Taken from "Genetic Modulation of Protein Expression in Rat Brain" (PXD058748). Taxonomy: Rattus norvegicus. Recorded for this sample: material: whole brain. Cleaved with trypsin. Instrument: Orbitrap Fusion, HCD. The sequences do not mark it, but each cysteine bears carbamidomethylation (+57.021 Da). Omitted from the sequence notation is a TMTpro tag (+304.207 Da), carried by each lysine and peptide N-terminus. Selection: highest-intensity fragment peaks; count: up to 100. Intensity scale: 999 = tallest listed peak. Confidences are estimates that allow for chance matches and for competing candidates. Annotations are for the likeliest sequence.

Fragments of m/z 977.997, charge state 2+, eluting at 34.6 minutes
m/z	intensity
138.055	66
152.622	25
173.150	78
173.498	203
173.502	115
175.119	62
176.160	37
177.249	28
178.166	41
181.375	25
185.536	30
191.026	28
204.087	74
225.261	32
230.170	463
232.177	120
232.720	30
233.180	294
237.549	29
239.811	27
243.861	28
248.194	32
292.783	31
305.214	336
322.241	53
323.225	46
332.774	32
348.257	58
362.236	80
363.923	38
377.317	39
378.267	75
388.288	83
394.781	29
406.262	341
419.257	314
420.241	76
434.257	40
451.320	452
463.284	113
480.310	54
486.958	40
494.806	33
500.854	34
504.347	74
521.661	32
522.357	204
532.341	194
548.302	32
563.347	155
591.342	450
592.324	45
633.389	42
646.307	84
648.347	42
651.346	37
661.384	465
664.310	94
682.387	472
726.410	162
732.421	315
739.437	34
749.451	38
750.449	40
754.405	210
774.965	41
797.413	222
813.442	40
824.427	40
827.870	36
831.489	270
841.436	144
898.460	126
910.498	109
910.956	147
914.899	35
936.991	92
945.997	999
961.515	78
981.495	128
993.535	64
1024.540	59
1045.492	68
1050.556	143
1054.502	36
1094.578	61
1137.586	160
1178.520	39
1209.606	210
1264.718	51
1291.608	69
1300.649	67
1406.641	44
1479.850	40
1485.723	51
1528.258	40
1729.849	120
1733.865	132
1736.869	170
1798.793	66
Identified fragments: tag ion = 305.214, a1 = 378.267, b1 = 406.262, y1 = 451.320, b2 = 463.284, y2-H2O = 504.347, y2 = 522.357, a3 = 563.347, b3 = 591.342, y3 = 682.387, a4 = 726.410, b4 = 754.405, y4 = 797.413, a5 = 813.442, b5 = 841.436, b6 = 898.460, y5 = 910.498, p-CH4SO^2 = 945.997, b7-CH4SO = 981.495, y6-CH4SO = 993.535, b7 = 1045.492, y7-CH4SO = 1050.556, b8-CH4SO = 1094.578, y8-CH4SO = 1137.586, b9-CH4SO = 1209.606, y9-CH4SO = 1300.649, y11-CH4SO = 1485.723
Putative IDs:
#1 TGQYSGM[Oxidation]LDCAK	very strong, 99%
Calculated monoisotopic mass: 1953.9785 Da | Intensity explained: 48% | From protein: Mitochondrial adenyl nucleotide antiporter SLC25A25 (Slc25a25, Q8K3P6) | Protein positions: 313-324 | Species: Rattus norvegicus | Precursor neutral mass: 1953.979 Da